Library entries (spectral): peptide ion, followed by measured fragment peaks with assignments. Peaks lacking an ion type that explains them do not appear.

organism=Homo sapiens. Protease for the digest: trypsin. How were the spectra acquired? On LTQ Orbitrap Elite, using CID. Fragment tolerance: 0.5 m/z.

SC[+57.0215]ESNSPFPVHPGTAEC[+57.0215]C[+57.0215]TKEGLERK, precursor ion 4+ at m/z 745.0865
248.0 [119] (b2); 377.0 [55] (b3); 578.2 [102] (b5); 625.4 [194] (y16^3+); 665.2 [65] (b6);
690.6 [829] (y18^3+); 772.0 [987] (y20^3+); 795.0 [136] (y21-H2O^3+); 801.0 [701] (y21^3+); 838.9 [262] (y22^3+);
868.1 [1000] (y23^3+ or y15^2+); 910.7 [321] (y24^3+); 937.3 [151] (y16^2+); 1035.2 [332] (y18^2+)
Est. probability: 0.99